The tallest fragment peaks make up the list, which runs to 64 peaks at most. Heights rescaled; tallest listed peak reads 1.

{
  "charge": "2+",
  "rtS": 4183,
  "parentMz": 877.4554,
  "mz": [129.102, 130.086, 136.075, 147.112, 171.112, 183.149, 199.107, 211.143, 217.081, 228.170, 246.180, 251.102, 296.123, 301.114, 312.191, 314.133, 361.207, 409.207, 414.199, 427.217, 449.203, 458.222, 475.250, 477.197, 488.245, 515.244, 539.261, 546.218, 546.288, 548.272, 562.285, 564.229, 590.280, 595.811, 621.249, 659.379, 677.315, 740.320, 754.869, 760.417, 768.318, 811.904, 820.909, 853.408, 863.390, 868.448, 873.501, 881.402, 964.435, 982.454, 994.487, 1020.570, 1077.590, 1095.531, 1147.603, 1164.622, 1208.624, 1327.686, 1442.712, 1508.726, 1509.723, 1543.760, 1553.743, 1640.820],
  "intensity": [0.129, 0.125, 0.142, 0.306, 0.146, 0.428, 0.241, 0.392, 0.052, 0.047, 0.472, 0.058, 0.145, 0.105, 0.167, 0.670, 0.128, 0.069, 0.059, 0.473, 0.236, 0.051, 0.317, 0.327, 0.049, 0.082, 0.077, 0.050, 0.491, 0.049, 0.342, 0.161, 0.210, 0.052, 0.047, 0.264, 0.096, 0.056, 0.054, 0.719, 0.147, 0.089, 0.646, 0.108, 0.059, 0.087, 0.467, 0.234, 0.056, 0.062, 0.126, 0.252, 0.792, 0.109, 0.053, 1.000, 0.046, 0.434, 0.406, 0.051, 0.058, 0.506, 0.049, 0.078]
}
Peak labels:
y(1) +K	147.112
y(2) +V	246.180
y(3) +D	361.207
y(4) +N	475.250
y(5) +A	546.288
y(7) +TL	760.417
y(8) +I	873.501
y(9) +F	1020.570
y(10) +G	1077.590
y(11) +S	1164.622
y(12) +Y	1327.686
y(13) +D	1442.712
y(14) +T	1543.760
y(15) +P	1640.820
y(15)(2+)	820.909
b(2) +LP	211.143
b(3) +T	312.191
b(4) +D	427.217
b(5) +Y	590.280
b(6) +S	677.315
b(8) +GF	881.402
b(9) +I	994.487
b(10) +T	1095.531
b(11) +L	1208.624
b(14) +AND	1508.726
y(1)-H2O	129.102
y(1)-NH3	130.086
y(2)-H2O	228.170
y(4)-NH3	458.222
y(11)-NH3	1147.603
y(15)-H2O(2+)	811.904
b(4)-H2O	409.207
b(8)-H2O	863.390
a(2)	183.149
a(5)	562.285
a(8)	853.408
parent-H2O(2+)	868.448
PT-CO internal	171.112
PT internal	199.107
TD internal	217.081
YS internal	251.102
PTD-H2O internal	296.123
AND internal	301.114
PTD internal	314.133
LAND internal	414.199
PTDY internal	477.197
PTDYS internal	564.229
PTDYSG internal	621.249
imm Y	136.075
b(14) M+1	1509.723
Shortlist:
* LPTDYSGFITLANDVK	99%
Molecular formula: C80H124N18O26
Calculated mass: 1752.8934 Da
Share of listed intensity explained: 91%
Bonds covered: 15 of 15
Source protein: N-alpha-acetyltransferase 35, NatC auxiliary subunit (MAK10, Q02197)
Species: Saccharomyces cerevisiae
Neutral mass: 1752.896 Da

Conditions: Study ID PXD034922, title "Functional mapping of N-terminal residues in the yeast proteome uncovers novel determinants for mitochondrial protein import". The biological material was derived from Saccharomyces cerevisiae. The peptides come from proteins digested with trypsin. Spectra were recorded on Q Exactive using HCD fragmentation.